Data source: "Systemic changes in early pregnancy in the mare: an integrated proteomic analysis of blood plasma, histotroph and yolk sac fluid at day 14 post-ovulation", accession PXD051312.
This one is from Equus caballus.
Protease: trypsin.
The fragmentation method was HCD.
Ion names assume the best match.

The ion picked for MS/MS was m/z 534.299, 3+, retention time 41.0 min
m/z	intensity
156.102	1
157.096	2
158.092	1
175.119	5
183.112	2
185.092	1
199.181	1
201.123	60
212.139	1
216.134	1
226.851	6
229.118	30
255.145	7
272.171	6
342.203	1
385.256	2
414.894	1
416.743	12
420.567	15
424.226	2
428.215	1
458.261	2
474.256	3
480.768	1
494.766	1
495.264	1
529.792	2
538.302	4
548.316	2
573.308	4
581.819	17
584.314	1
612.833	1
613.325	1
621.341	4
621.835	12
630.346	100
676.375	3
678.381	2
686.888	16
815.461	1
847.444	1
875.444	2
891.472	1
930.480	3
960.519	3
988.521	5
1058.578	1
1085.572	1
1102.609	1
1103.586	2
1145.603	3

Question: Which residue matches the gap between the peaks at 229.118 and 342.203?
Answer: Between the peaks lies a gap of 113.085, matching leucine or isoleucine (L/I), for which the residue mass is 113.084.

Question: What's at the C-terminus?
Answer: R, that is, arginine.

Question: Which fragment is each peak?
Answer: y1 +R 175.119, y2 +P 272.171, y3 +L 385.256, y4 +Y 548.316, y5 +Q 676.375, y6^2 +R 416.743, y7^2 +D 474.256, y8^2 +K 538.302, y9^2 +S 581.819, y10^2 +P 630.346, y10^3 420.567, y11^2 +L 686.888, y11^3 458.261, b2 +DL 229.118, b3 +L 342.203, y1-NH3 158.092, y2-NH3 255.145, y7-NH3 930.480, y8-NH3 1058.578, y8-NH3^2 529.792, y9-NH3 1145.603, y9-NH3^2 573.308, y10-H2O^2 621.341, y10-NH3^2 621.835, y11-NH3^2 678.381, a2 201.123, int(PS-CO) 157.096, int(PS) 185.092, int(SK) 216.134, int(PSKD) 428.215, int(PSKDR) 584.314

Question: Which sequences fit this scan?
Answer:
#1 DLLPSKDRQYLPR	0.99